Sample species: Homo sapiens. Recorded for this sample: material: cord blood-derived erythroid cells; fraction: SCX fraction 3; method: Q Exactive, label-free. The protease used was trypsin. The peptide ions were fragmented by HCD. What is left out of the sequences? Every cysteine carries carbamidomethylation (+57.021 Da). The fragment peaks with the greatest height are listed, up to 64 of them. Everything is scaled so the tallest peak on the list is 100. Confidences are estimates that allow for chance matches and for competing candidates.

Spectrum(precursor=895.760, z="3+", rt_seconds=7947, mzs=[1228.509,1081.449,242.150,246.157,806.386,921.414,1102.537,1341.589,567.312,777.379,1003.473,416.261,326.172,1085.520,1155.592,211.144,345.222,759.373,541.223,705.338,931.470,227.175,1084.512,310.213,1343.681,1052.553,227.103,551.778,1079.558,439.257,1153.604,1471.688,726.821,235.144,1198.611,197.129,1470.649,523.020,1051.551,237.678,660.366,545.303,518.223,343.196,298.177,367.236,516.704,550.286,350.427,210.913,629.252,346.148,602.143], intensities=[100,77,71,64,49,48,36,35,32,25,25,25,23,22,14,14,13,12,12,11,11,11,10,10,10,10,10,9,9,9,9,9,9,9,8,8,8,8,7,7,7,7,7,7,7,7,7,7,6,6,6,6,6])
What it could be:
#1 LQTGFTEPEVLQIFCDTCEAVAR as its M+1 isotope - 0.90
PTMs: only the fixed ones; Theoretical neutral mass: 2683.2622 Da; Bonds covered: 15 of 22; From protein: BMP-2-inducible protein kinase (BMP2K, Q9NSY1); Protein's organism: Homo sapiens; Observed mass: 2684.258 Da (M+1 peak); Residues whose order the peaks leave open: L1-Q2, G4-E7, P8-E9, L11-Q12, A22-R23
Annotation:
m/z 246.157: y2
m/z 345.222: y3
m/z 416.261: y4
m/z 545.303: y5
m/z 705.338: y6
m/z 806.386: y7
m/z 921.414: y8
m/z 1081.449: y9
m/z 541.223: y9++
m/z 1228.509: y10
m/z 1341.589: y11
m/z 242.150: b2
m/z 343.196: b3
m/z 777.379: b7
m/z 1003.473: b9
m/z 1102.537: b10
m/z 1343.681: b12
m/z 726.821: y12-NH3++
m/z 326.172: b3-NH3
m/z 759.373: b7-H2O
m/z 1084.512: b10-H2O
m/z 1085.520: b10-NH3
m/z 1198.611: b11-NH3
m/z 227.103: internal EP
m/z 439.257: internal PEVL
m/z 567.312: internal PEVLQ